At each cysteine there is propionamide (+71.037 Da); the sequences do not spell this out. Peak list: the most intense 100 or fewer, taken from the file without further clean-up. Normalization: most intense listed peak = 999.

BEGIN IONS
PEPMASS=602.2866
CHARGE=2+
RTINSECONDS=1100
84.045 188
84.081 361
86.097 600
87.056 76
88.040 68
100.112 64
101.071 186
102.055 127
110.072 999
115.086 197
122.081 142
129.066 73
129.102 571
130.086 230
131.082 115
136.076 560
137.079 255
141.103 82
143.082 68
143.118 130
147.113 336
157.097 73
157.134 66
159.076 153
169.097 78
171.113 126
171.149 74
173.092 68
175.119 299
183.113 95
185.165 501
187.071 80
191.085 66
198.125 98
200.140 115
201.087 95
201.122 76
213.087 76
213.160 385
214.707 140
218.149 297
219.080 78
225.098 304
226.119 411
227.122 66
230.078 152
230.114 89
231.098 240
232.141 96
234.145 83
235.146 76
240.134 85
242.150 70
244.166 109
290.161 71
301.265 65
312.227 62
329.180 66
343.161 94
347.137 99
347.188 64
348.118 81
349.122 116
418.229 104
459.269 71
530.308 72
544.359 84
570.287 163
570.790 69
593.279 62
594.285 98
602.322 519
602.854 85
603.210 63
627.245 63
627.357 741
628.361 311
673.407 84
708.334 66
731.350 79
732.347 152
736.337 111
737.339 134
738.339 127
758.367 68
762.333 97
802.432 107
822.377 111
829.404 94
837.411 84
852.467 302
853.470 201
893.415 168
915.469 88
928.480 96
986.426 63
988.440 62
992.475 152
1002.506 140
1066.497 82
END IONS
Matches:
1. HSLDSM[Oxidation]VAEAK, very high
Modified residues: oxidation on M6; Precursor mass error: -1.2 ppm; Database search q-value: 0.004; Protein: Delta-aminolevulinic acid dehydratase (PANT1444_LOCUS9313, A0A7S0EJM0); Location: 117-127
Fragment annotation: y1+ = 147.11, y2+ = 218.15, y3+ = 347.19, y4+ = 418.23, y10+ = 1066.50, b2+ = 225.10, b9+ = 986.43, y1-H2O+ = 129.10, y1-NH3+ = 130.09, y2-H2O+ = 200.14, y2-NH3+ = 201.12, y3-H2O+ = 329.18, y10-CH4SO+ = 1002.51, prec-CH4SO++ = 570.29, prec-H2O++ = 593.28, immonium E-H2O = 84.05, immonium K-NH3 = 84.08, immonium L/I = 86.10, immonium D = 88.04, immonium E = 102.06, immonium H = 110.07, prec-CH4SO++ iso1 = 570.79

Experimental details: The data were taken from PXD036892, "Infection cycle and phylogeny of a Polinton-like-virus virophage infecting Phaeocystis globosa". Conditions of this sample: method: Q Exactive HF. Digestion enzyme: trypsin. Precursor fragmentation: HCD.